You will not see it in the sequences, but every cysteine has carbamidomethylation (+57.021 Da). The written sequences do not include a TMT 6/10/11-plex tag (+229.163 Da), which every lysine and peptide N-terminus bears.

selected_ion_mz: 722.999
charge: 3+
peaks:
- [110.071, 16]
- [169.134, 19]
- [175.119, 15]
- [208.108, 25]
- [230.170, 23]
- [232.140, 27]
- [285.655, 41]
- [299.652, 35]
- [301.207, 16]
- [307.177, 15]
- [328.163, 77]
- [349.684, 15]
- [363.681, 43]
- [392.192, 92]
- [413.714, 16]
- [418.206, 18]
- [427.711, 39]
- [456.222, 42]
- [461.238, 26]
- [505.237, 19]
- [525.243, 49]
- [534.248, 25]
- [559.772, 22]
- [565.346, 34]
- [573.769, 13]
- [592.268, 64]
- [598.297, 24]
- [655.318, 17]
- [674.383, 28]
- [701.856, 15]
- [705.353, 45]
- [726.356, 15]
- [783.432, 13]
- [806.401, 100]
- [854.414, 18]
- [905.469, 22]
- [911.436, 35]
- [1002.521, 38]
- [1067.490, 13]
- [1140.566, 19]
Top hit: ACHGAGAGSS(ph)PVTLSSGEGR
ID confidence: 0.85
Next best: ACHGAGAGS(ph)SPVTLSSGEGR (prob. 0.15)
Too few site-determining ions to place the modification firmly.
PTMs: phosphorylation on S10
Formula: C81[13C]4H141N27[15N]O34PS
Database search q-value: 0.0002
Taxon: Rattus norvegicus
Identified fragments, assuming the first: 175.12 (y1 +R), 232.14 (y2 +G), 418.21 (y4 +GE), 505.24 (y5 +S), 592.27 (y6 +S), 705.35 (y7 +L), 806.40 (y8 +T), 905.47 (y9 +V), 1002.52 (y10 +P), 301.21 (b1 +A), 461.24 (b2 +C), 598.30 (b3 +H), 299.65 (b3²⁺), 655.32 (b4 +G), 328.16 (b4²⁺), 726.36 (b5 +A), 363.68 (b5²⁺), 392.19 (b6²⁺ +G), 854.41 (b7 +A), 427.71 (b7²⁺), 911.44 (b8 +G), 456.22 (b8²⁺), 1067.49 (b10-H3PO4), 534.25 (b10-H3PO4²⁺), 110.07 (H immonium), 230.17 (whole tag)

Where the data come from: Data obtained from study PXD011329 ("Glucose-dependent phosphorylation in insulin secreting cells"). The biological source of the sample is Rattus norvegicus. RIPA lysis, TCEP reduction, iodoacetamide alkylation, methanol/chloroform precipitation, trypsin/LysC digestion, TMT10plex labelling and pooling, TiO2 phosphopeptide enrichment; nano RP-LC MS/MS on an LTQ Orbitrap Elite with C18 PepMap columns. Sample details: strain: INS-1E; material: cell lysate; medium: Krebs-Ringer bicarbonate HEPES buffer; extract: TiO2 phosphopeptide-enriched; multiplexed conditions: high glucose 16.7 mM and low glucose 2.5 mM at 5, 30 and 60 min. Digestion protease: trypsin. Measurements were performed with LTQ Orbitrap Elite as the instrument.